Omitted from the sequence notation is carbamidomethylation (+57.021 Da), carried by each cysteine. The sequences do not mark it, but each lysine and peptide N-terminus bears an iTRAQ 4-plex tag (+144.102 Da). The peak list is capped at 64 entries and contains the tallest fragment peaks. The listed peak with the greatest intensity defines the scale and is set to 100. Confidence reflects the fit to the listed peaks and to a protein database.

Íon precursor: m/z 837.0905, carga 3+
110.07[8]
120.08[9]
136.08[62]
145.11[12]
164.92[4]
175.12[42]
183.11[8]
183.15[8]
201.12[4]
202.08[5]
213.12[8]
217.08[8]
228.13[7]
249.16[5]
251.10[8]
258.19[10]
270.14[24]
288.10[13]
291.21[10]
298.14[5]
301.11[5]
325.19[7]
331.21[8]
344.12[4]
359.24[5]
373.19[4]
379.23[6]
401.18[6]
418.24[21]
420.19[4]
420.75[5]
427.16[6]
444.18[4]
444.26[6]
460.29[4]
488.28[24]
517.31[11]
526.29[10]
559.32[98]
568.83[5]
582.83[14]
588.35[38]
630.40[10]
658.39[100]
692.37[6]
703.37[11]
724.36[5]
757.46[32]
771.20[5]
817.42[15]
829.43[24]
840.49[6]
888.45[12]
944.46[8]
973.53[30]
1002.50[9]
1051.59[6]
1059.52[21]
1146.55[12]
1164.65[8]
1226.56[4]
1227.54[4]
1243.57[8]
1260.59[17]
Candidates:
#1 LTEAVVTDYLNSGNANDAVSGVR, 0.99
Chemical formula: C103[13C]3H173N30[15N]O39
Explained intensity: 72%
Backbone bonds with an ion: 19 of 22
Taxon: Mus musculus
Precursor neutral mass: 2508.250 Da
Ion assignments: 658.39 b5 | 559.32 b4 | 136.08 imm Y | 175.12 y1 | 588.35 y6 | 757.46 b6 | 973.53 b8 | 488.28 b3 | 418.24 y4 | 1059.52 y11 | 1260.59 y13 | 817.42 y8 | 888.45 y9 | 145.11 intact tag | 1146.55 y12 | 517.31 y5 | 703.37 y7 | 258.19 b1 | 630.40 a5 | 1002.50 y10 | 183.11 internal-VT-H2O | 217.08 internal-TD | 1243.57 y13-NH3 | 331.21 y3 | 228.13 internal-LN | 840.49 b7-H2O | 359.24 b2 | 301.11 internal-AND | 202.08 internal-NS | 201.12 internal-VT | 460.29 a3

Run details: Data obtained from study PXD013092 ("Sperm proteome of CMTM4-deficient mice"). Organism: Mus musculus. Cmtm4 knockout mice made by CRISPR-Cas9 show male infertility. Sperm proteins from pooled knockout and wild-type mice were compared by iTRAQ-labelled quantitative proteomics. Recorded for this sample: material: sperm; itraq mix: Cmtm4 knockout and wild type. Digestion: trypsin. For these measurements the instrument was Q Exactive.